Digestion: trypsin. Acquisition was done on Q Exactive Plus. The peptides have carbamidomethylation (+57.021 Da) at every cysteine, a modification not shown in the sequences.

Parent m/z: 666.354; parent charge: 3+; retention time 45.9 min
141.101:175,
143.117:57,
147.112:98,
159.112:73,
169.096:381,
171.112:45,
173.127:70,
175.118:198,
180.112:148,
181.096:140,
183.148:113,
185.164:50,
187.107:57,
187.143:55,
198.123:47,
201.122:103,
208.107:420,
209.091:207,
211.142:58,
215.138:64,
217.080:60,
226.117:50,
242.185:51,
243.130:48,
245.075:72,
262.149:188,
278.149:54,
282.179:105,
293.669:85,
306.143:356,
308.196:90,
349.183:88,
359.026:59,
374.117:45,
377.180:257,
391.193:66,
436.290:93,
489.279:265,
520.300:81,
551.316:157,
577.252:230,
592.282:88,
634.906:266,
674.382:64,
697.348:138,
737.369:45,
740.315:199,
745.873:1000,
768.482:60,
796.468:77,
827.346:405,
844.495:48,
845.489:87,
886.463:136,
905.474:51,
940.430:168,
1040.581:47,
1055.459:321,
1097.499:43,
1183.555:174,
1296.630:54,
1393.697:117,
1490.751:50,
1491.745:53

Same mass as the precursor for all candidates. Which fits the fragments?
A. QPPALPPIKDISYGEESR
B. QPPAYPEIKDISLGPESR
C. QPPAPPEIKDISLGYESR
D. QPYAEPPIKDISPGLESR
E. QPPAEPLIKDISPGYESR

A, which is QPPALPPIKDISYGEESR. Matched ions (b and y): 17 for A, 5 for B, 6 for C, 5 for D and 6 for E.

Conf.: 90%
Peak assignments:
ion	m/z
int PA-CO	141.101
int PA	169.096
int IS-CO	173.127
y1	175.118
int LP-CO	183.148
a2	198.123
int IS	201.122
b2-H2O	208.107
b2-NH3	209.091
int LP	211.142
int ES	217.080
b2	226.117
int IK	242.185
y2	262.149
int PAL	282.179
b3-NH3	306.143
int LPP	308.196
b4-NH3	377.180
y3	391.193
int PPIK	436.290
b5-H2O	489.279
b10-H2O^2	520.300
int PPIKD	551.316
y5	577.252
y10^2	592.282
y12^2	697.348
y13-NH3^2	737.369
y6	740.315
y13^2	745.873
b8-H2O	796.468
y7	827.346
y16^2	886.463
y8	940.430
b10-NH3	1040.581
y9	1055.459
y10	1183.555
y11	1296.630
y12	1393.697
y13	1490.751
y13 M+1	1491.745